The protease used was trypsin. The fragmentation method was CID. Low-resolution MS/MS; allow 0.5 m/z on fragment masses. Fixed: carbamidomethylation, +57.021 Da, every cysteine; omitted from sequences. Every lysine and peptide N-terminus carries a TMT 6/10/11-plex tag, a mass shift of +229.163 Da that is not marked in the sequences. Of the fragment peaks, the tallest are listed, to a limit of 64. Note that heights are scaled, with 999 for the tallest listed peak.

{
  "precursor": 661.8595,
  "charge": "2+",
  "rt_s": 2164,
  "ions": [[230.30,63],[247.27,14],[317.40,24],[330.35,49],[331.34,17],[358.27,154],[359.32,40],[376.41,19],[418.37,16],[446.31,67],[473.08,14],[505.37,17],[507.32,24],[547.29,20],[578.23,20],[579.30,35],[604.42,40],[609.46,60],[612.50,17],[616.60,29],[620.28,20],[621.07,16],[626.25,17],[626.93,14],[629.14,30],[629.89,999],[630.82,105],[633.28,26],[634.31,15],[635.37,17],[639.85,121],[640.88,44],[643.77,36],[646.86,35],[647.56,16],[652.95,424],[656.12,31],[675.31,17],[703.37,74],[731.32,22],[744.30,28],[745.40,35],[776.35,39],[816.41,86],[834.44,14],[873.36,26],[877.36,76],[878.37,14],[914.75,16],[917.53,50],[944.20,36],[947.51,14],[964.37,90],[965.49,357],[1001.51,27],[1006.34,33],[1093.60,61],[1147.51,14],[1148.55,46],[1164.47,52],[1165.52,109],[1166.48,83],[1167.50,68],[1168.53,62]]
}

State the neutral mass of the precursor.
Taking the proton mass 1.00728 off the m/z and then multiplying by 2 gives 1321.704 Da.

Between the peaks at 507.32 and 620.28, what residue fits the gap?
Gap of 112.96 observed, consistent with residue mass 113.08 for leucine or isoleucine (L/I).

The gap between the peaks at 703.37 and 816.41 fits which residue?
Subtraction gives 113.04, which matches the residue mass of leucine or isoleucine (L/I) (113.08).

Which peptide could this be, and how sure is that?
SETGVITSSGR, probability 99%

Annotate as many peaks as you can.
507.32: y5 | 620.28: y6 | 776.35: y8 | 877.36: y9 | 446.31: b2 | 604.42: b4 | 703.37: b5 | 816.41: b6 | 917.53: b7 | 1148.55: b10 | 652.95: precursor-H2O++ | 878.37: y9 M+1

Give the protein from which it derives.
E3 SUMO-protein ligase PIAS2 (Pias2, Q8C5D8), residues 602 to 612.

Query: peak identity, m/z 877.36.
m/z 877.36: y9, the last 9 residues (TGVITSSGR), charge 1+.

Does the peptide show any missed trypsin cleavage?
Count: 0.